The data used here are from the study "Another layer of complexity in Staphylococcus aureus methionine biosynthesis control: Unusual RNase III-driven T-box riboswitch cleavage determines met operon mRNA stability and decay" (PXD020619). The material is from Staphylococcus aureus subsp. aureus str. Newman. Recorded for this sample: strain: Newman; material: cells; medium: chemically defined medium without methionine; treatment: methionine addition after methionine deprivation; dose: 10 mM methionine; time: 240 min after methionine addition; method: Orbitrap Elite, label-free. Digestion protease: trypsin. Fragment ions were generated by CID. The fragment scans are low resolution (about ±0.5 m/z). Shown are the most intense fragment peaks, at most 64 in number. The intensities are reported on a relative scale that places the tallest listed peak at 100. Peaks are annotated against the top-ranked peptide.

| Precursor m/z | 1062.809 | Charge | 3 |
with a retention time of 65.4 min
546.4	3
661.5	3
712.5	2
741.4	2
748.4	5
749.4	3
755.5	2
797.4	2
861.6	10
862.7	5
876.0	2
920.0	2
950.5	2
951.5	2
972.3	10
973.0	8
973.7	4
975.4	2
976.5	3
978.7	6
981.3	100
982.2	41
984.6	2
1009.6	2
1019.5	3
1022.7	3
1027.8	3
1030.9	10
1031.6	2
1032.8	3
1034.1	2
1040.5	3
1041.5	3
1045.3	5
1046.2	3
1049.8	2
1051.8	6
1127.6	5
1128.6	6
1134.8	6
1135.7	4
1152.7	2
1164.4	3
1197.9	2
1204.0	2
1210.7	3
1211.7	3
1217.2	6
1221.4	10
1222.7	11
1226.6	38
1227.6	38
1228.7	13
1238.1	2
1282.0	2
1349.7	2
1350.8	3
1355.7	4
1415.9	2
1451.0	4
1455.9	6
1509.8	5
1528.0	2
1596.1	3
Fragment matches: 546.4 (y_4); 661.5 (y_5 +D); 748.4 (y_6 +S); 861.6 (y_7 +L); 976.5 (y_8 +D); 1349.7 (y_12); 981.3 (y_18^2); 1030.9 (y_19^2 +V); 1127.6 (b_9); 1226.6 (b_10 +V); 972.3 (y_18-H2O^2 or y_18-NH3^2); 862.7 (y_7 iso1)
Best candidate: YNSNFEKEDVPNASNQQSASDLSDEELR (0.90)
Molecular formula: C131H200N38O55 | Explained intensity: 42% | Observed mass: 3185.405 Da | Order not fixed by the main ion series: Y1-D9, P11-Q16, Q17-S20, E25-R28